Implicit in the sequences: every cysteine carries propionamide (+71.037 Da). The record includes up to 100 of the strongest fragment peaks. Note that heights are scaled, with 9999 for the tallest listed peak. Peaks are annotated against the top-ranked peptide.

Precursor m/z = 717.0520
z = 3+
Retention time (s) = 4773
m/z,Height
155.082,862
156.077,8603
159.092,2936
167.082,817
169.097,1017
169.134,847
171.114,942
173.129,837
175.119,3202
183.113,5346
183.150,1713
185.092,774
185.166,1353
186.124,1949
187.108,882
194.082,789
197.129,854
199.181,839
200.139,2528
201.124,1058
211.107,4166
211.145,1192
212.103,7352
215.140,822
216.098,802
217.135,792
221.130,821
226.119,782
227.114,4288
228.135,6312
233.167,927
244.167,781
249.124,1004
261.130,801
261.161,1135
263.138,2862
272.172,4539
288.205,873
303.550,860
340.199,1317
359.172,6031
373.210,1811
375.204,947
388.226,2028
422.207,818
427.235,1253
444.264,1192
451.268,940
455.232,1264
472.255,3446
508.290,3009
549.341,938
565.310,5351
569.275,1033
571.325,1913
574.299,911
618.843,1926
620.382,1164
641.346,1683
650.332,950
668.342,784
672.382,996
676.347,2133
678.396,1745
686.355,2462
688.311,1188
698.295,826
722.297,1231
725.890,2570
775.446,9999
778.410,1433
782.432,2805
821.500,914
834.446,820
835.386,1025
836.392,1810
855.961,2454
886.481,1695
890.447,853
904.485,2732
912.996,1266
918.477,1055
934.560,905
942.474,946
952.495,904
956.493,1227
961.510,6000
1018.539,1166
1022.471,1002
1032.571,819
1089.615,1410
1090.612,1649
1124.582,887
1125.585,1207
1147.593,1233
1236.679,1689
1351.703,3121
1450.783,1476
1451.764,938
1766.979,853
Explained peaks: {"GP internal": 155.082, "y1": 156.077, "PA internal": 169.097, "LG internal": 171.114, "PL-CO internal": 183.150, "GK internal": 186.124, "a2": 200.139, "b2-NH3": 211.107, "PL internal": 211.145, "NP internal": 212.103, "GPA internal": 226.119, "y2": 227.114, "b2": 228.135, "FL-CO internal": 233.167, "FL internal": 261.161, "y3": 340.199, "PNF internal": 359.172, "NFL internal": 375.204, "y8^2": 388.226, "b4-NH3": 422.207, "PNFL internal": 472.255, "y5": 508.290, "PLGPAL internal": 549.341, "y6": 565.310, "b5-NH3": 569.275, "PNFLV internal": 571.325, "y12^2": 618.843, "y18^3": 641.346, "y13^2": 676.347, "y7": 678.396, "PNFLVD internal": 686.355, "y14^2": 725.890, "y8": 775.446, "y15^2": 782.432, "y16^2": 855.961, "y9-H2O": 886.481, "y9": 904.485, "y17^2": 912.996, "y18-H2O^2": 952.495, "y18^2": 961.510, "y19^2": 1018.539, "y10": 1032.571, "y11": 1089.615, "y11 iso1": 1090.612, "y12": 1236.679, "y13": 1351.703, "y14": 1450.783}
Suggested sequence: LNPNFLVDFGKEPLGPALAH - 99%
Precursor mass error: -1.2 ppm
Bond coverage: 18 of 19
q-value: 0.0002
Protein: Methanethiol oxidase (SELENBP1, Q2KJ32)
Measured neutral mass: 2148.134 Da
Termini: one end was not made by the enzyme

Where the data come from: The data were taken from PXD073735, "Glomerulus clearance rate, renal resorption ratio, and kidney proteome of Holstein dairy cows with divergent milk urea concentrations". Organism: Bos taurus. Conditions of this sample: strain: German Holstein; material: kidney cortex and medulla; medium: total mixed ration, 15% crude protein. The enzyme used for digestion was trypsin. For these measurements the instrument was Q Exactive HF.